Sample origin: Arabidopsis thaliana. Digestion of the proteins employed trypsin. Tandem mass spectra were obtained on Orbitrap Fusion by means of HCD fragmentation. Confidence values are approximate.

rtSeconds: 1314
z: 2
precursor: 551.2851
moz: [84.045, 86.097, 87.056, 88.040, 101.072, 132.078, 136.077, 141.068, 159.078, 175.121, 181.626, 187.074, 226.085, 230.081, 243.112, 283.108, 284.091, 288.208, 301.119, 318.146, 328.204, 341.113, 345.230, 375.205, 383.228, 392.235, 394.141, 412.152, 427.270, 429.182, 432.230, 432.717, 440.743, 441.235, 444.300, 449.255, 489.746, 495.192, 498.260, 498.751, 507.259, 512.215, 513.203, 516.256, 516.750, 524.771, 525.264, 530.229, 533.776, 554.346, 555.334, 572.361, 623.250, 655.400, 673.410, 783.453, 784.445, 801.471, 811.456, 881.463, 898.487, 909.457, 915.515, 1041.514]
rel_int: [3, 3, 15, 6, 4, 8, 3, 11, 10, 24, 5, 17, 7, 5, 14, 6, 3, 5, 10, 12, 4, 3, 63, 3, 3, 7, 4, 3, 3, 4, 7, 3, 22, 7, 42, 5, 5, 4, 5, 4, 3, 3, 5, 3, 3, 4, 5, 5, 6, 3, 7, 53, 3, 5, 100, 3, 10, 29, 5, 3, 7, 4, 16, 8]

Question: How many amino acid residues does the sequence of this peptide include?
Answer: A total of 10 residues.

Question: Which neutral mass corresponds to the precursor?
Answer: 1100.556 Da, from (m/z − 1.00728) × 2.

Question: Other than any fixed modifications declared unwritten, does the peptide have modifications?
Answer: No modifications to list.

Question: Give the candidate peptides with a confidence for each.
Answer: ADNQTQVGIR, 99%

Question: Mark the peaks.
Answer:
- 175.121: y1
- 288.208: y2
- 345.230: y3
- 444.300: y4
- 572.361: y5
- 673.410: y6
- 801.471: y7
- 915.515: y8
- 187.074: b2
- 301.119: b3
- 429.182: b4
- 530.229: b5
- 328.204: y3-NH3
- 427.270: y4-NH3
- 555.334: y5-NH3
- 655.400: y6-H2O
- 783.453: y7-H2O
- 784.445: y7-NH3
- 392.235: y7-H2O++
- 898.487: y8-NH3
- 449.255: y8-H2O++
- 507.259: y9-NH3++
- 283.108: b3-H2O
- 284.091: b3-NH3
- 412.152: b4-NH3
- 512.215: b5-H2O
- 513.203: b5-NH3
- 909.457: b9-H2O
- 159.078: a2
- 230.081: int. DN
- 243.112: int. NQ
- 84.045: Q-NH3 immonium
- 86.097: L/I immonium
- 87.056: N immonium
- 88.040: D immonium
- 101.072: Q immonium

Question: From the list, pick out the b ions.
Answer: b2, b3, b4 and b5.

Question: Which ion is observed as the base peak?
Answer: m/z 673.410 is assigned as y6, that is, the last 6 residues (TQVGIR), charge 1+.

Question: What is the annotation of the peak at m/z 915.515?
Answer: The peak at m/z 915.515 comes from y8, that is, the last 8 residues (NQTQVGIR), charge 1+.

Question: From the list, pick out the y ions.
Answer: y1, y2, y3, y4, y5, y6, y7 and y8.